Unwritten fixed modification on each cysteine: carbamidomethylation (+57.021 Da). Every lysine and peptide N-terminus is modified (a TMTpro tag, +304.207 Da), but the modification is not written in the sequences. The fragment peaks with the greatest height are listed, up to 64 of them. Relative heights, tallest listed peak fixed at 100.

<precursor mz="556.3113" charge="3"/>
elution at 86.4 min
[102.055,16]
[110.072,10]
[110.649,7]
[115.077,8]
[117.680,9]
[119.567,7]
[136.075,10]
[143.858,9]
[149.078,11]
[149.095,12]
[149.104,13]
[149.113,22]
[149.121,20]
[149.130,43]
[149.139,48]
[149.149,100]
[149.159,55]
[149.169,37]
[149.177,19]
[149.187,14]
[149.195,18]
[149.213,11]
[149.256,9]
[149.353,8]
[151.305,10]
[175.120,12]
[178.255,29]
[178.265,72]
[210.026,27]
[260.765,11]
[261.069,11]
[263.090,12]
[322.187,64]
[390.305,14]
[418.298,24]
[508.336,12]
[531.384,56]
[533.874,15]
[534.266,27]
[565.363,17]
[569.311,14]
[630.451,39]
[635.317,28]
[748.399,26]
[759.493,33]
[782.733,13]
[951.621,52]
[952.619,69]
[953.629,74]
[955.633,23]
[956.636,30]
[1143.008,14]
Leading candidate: ILVECLTPDFR
Confidence in the match: 0.99
Competing matches: n/a
Mods: only the fixed ones | Precursor error: +2.2 ppm | Share of listed intensity explained: 25% | Observed mass: 1665.912 Da | Order not shown by the fragments: P8-D9
What each peak is: 102.055 -> immonium E, 175.120 -> y1+, 322.187 -> y2+, 390.305 -> a1+, 418.298 -> b1+, 531.384 -> b2+, 534.266 -> y4+, 630.451 -> b3+, 635.317 -> y5+, 748.399 -> y6+, 759.493 -> b4+

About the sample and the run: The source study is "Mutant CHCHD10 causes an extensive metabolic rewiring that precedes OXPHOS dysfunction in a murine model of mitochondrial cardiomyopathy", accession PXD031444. Derived from Mus musculus. Sample details: material: heart. Peptides were produced with trypsin as the protease. Note that the data were acquired on Orbitrap Fusion Lumos with HCD fragmentation.